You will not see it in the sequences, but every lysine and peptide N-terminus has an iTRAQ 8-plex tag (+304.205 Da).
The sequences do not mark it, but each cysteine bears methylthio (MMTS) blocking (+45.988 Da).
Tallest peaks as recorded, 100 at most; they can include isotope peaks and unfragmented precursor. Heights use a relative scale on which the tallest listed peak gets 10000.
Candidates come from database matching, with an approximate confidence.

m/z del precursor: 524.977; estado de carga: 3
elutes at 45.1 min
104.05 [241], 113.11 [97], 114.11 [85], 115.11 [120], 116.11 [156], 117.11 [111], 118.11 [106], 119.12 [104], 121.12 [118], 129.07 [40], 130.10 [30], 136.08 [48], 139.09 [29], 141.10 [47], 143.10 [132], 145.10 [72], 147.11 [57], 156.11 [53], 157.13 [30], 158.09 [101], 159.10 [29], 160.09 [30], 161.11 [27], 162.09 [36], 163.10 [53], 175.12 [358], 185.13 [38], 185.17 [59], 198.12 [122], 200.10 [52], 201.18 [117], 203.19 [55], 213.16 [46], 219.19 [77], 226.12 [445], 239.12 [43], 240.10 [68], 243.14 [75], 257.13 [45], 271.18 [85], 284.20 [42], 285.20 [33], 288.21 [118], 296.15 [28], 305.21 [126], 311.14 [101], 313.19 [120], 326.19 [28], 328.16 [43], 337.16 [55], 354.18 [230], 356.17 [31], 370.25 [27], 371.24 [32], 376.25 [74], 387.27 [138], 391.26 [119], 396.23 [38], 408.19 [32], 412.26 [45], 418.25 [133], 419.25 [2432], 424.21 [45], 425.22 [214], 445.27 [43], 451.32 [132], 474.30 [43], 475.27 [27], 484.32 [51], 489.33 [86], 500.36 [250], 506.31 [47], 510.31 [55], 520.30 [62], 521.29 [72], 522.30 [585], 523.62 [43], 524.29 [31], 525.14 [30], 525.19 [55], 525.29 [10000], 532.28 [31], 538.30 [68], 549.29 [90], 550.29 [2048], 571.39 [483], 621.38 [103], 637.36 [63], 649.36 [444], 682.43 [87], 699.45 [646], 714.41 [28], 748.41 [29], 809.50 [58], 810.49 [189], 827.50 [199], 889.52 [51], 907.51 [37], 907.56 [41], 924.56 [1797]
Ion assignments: 175.12 y1; 288.21 y2; 387.27 y3; 500.36 y4; 571.39 y5; 699.45 y6; 827.50 y7; 924.56 y8; 419.25 b1; 550.29 b2; 649.36 b3; 158.09 y1-17; 271.18 y2-17; 370.25 y3-17; 682.43 y6-17; 810.49 y7-17; 532.28 b2-18; 391.26 a1; 522.30 a2; 621.38 a3; 157.13 internal-AL-28; 185.13 internal-AL; 185.17 internal-LV-28; 198.12 internal-PQ-28; 200.10 internal-QA; 213.16 internal-LV; 226.12 internal-PQ; 257.13 internal-QQ; 284.20 internal-ALV; 313.19 internal-QAL; 328.16 internal-QQA; 354.18 internal-PQQ; 412.26 internal-QALV; 104.05 M immonium; 305.21 tag ion; 113.11 reporter ion; 114.11 reporter ion; 115.11 reporter ion; 116.11 reporter ion; 117.11 reporter ion; 118.11 reporter ion; 119.12 reporter ion; 121.12 reporter ion
Best candidate: NMVPQQALVIR - secure, 99%
Molecular formula: C62[13C]7H121N20[15N]O18S; Share of listed intensity explained: 49%; Bonds covered: 10 of 10; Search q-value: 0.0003; Observed mass: 1571.909 Da

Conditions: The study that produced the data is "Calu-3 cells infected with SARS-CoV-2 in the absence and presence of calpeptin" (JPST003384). The sample originates from Homo sapiens. Recorded for this sample: strain: Calu-3; material: cells. Cleavage enzyme: trypsin. Data were collected on TripleTOF 5600.